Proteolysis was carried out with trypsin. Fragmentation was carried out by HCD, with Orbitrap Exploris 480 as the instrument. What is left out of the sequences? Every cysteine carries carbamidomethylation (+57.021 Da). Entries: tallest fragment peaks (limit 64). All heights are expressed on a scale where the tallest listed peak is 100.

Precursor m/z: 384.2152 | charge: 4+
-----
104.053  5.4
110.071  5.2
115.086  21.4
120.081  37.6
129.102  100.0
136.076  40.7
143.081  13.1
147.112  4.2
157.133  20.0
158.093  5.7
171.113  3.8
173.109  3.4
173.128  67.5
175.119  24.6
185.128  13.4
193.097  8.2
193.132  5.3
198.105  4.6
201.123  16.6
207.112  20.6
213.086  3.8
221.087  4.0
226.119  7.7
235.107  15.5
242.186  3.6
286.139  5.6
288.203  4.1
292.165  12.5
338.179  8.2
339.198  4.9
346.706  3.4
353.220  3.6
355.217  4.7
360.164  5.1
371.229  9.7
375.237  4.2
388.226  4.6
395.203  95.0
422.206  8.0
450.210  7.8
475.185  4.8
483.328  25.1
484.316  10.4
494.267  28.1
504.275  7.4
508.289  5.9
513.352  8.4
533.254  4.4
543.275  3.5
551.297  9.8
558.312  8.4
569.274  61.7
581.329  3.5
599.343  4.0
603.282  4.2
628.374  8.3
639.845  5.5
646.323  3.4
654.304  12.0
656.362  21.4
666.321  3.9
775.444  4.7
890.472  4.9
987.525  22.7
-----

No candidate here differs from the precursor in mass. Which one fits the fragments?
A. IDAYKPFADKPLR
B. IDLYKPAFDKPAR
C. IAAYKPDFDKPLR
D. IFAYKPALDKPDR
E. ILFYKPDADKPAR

The answer is C.

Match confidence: 0.99
Peak annotations:
imm F: 120.081
imm Y: 136.076
a2: 157.133
y1-NH3: 158.093
y1: 175.119
b2: 185.128
y3^2: 193.132
y2: 288.203
y6^2: 388.226
internal PDFD: 475.185
y8^2: 494.267
y4: 513.352
y9^2: 558.312
y5: 628.374
y10^2: 639.845
y6: 775.444
y7: 890.472
y8: 987.525